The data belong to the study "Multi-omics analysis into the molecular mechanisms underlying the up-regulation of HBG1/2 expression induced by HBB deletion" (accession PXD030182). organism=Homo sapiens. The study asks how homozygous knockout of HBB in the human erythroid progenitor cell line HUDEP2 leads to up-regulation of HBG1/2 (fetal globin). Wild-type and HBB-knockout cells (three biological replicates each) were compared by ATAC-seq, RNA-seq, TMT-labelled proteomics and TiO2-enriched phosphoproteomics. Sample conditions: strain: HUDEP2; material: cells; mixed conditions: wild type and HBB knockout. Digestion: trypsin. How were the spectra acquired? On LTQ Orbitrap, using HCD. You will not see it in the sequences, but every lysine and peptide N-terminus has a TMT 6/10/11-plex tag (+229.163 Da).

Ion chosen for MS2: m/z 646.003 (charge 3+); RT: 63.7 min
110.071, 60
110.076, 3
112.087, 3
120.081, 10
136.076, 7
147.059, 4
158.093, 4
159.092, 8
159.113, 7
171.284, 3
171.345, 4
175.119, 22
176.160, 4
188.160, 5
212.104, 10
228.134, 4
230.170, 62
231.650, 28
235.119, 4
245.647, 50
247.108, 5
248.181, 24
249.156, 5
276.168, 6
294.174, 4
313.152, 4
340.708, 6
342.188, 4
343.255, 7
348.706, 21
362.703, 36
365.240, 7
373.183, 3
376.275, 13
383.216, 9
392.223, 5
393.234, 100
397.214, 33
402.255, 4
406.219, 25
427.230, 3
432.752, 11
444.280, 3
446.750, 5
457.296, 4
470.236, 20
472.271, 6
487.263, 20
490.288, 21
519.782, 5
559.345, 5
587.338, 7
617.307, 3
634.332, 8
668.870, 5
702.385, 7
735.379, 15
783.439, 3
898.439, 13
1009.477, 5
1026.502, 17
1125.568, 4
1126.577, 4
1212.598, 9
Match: YPPHSVQYTFPNTR 99%
PTMs: only the fixed ones; Calculated mass: 1934.9842 Da; Share of listed intensity explained: 69%; Backbone bonds with an ion: 12 of 13; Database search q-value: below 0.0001; Protein: Nuclear receptor corepressor 1 (NCOR1, O75376); Taxon: Homo sapiens
Identified fragments: 110.071 H immonium; 112.087 R-17 immonium; 120.081 F immonium; 136.076 Y immonium; 158.093 y1-17; 175.119 y1; 212.104 int(PN); 228.134 int(VQ); 230.170 whole tag; 235.119 int(PH); 276.168 y2; 313.152 int(PNT); 362.703 b4(2+); 365.240 a1; 373.183 y3-17; 393.234 b1; 397.214 b5-18(2+); 406.219 b5(2+); 446.750 b6-18(2+); 470.236 y4-17; 472.271 b2-18; 487.263 y4; 490.288 b2; 519.782 b7(2+); 559.345 a3; 587.338 b3; 617.307 y5-17; 634.332 y5; 735.379 y6; 898.439 y7; 1009.477 y8-17; 1026.502 y8; 1125.568 y9; 1126.577 y9 isotope; 1212.598 y10